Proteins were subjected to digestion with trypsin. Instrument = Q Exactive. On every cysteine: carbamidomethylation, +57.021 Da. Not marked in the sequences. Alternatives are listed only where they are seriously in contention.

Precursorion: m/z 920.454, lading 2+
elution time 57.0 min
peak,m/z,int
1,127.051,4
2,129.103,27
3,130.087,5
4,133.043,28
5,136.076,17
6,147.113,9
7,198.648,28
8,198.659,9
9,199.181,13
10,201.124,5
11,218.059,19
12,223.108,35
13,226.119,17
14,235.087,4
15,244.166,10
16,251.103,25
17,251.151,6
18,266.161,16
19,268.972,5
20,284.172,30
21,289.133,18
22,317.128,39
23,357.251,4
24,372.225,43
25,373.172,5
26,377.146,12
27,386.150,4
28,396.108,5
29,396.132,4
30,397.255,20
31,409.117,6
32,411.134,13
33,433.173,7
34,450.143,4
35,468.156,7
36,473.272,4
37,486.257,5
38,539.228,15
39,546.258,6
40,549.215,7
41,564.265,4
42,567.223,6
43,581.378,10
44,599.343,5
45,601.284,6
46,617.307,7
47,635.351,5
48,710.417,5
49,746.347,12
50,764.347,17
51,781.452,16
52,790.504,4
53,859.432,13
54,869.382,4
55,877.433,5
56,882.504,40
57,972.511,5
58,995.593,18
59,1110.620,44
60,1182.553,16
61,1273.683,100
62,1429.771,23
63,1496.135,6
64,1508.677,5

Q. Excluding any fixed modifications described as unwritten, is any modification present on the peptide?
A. No modification to report.

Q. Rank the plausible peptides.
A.
  SYCGVYDLTAEAIIHK [firm]

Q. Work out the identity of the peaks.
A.
147.113 y1 +K
284.172 y2 +H
397.255 y3 +I
581.378 y5 +AI
710.417 y6 +E
781.452 y7 +A
882.504 y8 +T
995.593 y9 +L
1110.620 y10 +D
1273.683 y11 +Y
1429.771 y13 +GV
251.103 b2 +SY
411.134 b3 +C
468.156 b4 +G
567.223 b5 +V
129.103 y1-H2O
130.087 y1-NH3
266.161 y2-H2O
450.143 b4-H2O
549.215 b5-H2O
223.108 a2
539.228 a5
218.059 int(CG)
251.151 int(IH)
317.128 int(CGV)
373.172 int(TAEA)
133.043 imm(C(cam))
136.076 imm(Y)
Another precursor seems to contribute: KSYTDAMAILENMPQK, charge 2, m/z 920.45; its peaks: y3 372.225, y5 617.307, y6 746.347, y7 859.432